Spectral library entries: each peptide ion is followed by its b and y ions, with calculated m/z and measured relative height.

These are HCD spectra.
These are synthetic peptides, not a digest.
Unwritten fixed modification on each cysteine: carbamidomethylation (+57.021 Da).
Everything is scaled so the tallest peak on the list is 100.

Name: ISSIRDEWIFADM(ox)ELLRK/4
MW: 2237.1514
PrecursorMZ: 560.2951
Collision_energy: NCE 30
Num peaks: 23
147.113 4 y1
201.123 19 b2
303.214 7 y2
380.202 4 y9^3
403.234 10 y6^2
416.298 7 y3
460.747 10 y7^2
494.248 5 b8^2
496.266 16 y8^2
529.382 8 y4
569.800 36 y9^2
626.342 8 y10^2
651.008 1 y15^3
658.425 11 y5
680.019 38 y16^3
709.030 100 y17^3
719.382 1 y11^2
801.410 7 b7
805.460 5 y6
920.487 18 y7
987.489 29 b8
991.524 16 y8
1138.593 12 y9

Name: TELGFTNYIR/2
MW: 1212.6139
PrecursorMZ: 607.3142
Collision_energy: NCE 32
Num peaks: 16
175.119 13 y1
231.098 88 b2
288.203 5 y2
344.182 4 b3
401.203 3 b4
407.216 4 y6^2
451.266 5 y3
492.269 4 y8^2
548.271 2 b5
565.309 14 y4
649.319 1 b6
666.357 36 y5
813.425 24 y6
870.447 100 y7
983.531 79 y8
1112.573 3 y9

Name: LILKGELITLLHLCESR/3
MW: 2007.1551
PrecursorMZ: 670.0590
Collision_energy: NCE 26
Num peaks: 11
227.175 38 b2
262.151 25 y2
401.187 25 y6^2
551.224 12 y4
672.934 25 b12^2
770.911 100 y13^2
801.367 50 y6
834.959 62 y14^2
874.013 12 b15^2
891.501 75 y15^2
914.451 12 y7